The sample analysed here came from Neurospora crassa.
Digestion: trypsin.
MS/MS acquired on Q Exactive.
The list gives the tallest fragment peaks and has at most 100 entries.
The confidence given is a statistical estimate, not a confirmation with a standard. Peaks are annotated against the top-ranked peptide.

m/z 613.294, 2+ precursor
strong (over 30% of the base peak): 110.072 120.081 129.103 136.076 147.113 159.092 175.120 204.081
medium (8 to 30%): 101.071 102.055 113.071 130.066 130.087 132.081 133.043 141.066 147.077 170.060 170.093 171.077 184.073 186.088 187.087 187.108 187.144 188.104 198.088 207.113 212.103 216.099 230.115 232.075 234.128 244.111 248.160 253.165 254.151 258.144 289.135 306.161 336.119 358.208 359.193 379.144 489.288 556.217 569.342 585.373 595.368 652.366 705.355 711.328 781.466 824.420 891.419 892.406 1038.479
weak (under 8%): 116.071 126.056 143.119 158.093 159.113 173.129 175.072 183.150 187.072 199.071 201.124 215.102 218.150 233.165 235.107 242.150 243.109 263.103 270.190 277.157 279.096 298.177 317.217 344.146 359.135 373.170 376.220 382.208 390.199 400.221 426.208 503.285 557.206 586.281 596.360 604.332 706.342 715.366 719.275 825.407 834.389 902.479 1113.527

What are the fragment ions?
y1+: 147.11
y2+: 248.16
y3+: 376.22
y5+: 652.37
y7+: 824.42
b2+: 216.10
y1-H2O+: 129.10
y1-NH3+: 130.09
y3-H2O+: 358.21
y3-NH3+: 359.19
b2-H2O+: 198.09
b2-NH3+: 199.07
b5-H2O+: 556.22
b5-NH3+: 557.21
b6-H2O+: 719.28
a1+: 101.07
a2+: 188.10
GDY internal: 336.12
WGD internal: 359.14
imm. Y: 136.08
imm. W: 159.09

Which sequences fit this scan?
1) QSWGDYIQTK - very high

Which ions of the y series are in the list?
y1, y2, y3, y5 and y7.

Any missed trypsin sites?
No.

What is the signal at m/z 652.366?
Peak m/z 652.366 -> y5+: the last 5 residues (YIQTK), charge 1+.

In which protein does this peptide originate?
Mitochondrial K+-H+ exchange-related-domain-containing protein (NCU05202, Q7S9D0), residues 35 to 44.